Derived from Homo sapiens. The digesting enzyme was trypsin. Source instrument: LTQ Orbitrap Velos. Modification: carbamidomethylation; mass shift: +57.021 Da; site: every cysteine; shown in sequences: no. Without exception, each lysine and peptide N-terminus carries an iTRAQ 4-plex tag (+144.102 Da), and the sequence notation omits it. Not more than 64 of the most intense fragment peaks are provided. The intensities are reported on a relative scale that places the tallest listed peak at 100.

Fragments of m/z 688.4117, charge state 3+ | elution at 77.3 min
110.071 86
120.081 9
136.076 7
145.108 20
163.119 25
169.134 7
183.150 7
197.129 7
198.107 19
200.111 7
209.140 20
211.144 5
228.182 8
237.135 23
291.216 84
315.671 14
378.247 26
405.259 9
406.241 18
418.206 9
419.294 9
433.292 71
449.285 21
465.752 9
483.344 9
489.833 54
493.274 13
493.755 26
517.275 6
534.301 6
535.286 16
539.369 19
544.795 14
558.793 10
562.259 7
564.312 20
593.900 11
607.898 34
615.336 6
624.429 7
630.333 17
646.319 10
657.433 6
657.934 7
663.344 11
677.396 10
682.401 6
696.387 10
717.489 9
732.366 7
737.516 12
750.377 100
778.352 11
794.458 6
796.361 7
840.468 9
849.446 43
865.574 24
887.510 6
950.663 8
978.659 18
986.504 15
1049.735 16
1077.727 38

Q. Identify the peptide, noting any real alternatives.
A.
- RPLILQLVHVSQEDK, secure

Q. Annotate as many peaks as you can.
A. y1 = 291.216; y2 = 406.241; y3 = 535.286; y4 = 663.344; y5 = 750.377; y6 = 849.446; y7 = 986.504; y7^2 = 493.755; b4 = 624.429; b5 = 737.516; b6 = 865.574; b6^2 = 433.292; b7 = 978.659; b7^2 = 489.833; b8 = 1077.727; b8^2 = 539.369; b9^2 = 607.898; b10^2 = 657.433; y3-H2O = 517.275; y4-NH3 = 646.319; y5-H2O = 732.366; a7 = 950.663; a8 = 1049.735; int PL-CO = 183.150; int VH-CO = 209.140; int PL = 211.144; int VH = 237.135; int LVHV = 449.285; Imm-H = 110.071; cleaved tag = 145.108; b10^2 13C = 657.934

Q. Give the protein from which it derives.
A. Dynamin-1-like protein (DNM1L, O00429), residues 61 to 75.